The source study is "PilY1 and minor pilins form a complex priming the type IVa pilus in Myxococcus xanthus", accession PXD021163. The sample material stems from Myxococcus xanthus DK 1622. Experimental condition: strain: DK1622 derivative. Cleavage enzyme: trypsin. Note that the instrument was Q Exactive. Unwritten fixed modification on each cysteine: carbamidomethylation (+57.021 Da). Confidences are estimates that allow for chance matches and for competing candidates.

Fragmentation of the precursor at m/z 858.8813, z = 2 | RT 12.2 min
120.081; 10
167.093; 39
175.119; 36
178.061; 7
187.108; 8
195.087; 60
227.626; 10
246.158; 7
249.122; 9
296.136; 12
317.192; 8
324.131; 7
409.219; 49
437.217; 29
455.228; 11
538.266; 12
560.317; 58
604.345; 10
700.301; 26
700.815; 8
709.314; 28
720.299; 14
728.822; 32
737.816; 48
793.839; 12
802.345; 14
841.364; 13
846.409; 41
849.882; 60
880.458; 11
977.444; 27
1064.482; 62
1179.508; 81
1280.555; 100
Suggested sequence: IEGHTDSMGNDASNLR
ID confidence: 0.99
Modified residues: none
Elemental formula: C67H109N23O28S
Share of listed intensity explained: 87%
Bond coverage: 10 of 15
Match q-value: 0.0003
From protein: OmpA domain protein (MXAN_5194, Q1D1X6)
Species: Myxococcus xanthus
Fragment assignments:
167.093 int(GH-CO)
175.119 y1
195.087 int(GH)
296.136 int(GHT)
324.131 int(EGH)
409.219 a4
437.217 b4
538.266 b5
560.317 y5
700.301 y13-H2O++
709.314 y13++
728.822 y14-H2O++
737.816 y14++
793.839 y15-NH3++
802.345 y15++
846.409 y8
849.882 p-H2O++
977.444 y9
1064.482 y10
1179.508 y11
1280.555 y12